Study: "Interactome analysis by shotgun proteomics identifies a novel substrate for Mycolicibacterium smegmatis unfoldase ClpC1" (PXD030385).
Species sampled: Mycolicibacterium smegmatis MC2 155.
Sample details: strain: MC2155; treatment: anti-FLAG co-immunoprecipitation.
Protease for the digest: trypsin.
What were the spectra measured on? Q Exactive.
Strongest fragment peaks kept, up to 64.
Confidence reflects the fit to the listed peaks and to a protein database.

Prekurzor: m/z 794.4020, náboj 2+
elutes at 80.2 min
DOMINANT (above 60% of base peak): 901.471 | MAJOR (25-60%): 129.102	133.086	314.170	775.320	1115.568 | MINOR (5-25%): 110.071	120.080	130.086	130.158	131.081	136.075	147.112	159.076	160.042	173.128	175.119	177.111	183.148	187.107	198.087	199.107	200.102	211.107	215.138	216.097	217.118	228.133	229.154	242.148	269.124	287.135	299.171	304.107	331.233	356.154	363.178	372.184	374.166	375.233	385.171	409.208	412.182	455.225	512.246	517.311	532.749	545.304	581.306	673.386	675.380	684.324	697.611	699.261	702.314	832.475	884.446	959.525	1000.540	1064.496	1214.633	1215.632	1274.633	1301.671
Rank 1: SAQSVDVPESAITGAR [99%]
Monoisotopic mass: 1586.7900 Da
Source protein: Uncharacterized protein (MSMEG_3244, A0QXB8)
Organism: Mycolicibacterium smegmatis
Residues the ladder does not order: S1-A2, P8-E9, S10-A11, I12-A15
What each peak is: 131.08: a2, 159.08: b2, 175.12: y1, 269.12: b3-H2O, 287.14: b3, 314.17: int(VDV), 356.15: b4-H2O, 374.17: b4, 385.17: int(PESA), 455.23: b5-H2O, 517.31: y5, 675.38: y7, 884.45: y9-NH3, 901.47: y9, 1000.54: y10, 1115.57: y11, 1214.63: y12, 1215.63: y12 13C, 1301.67: y13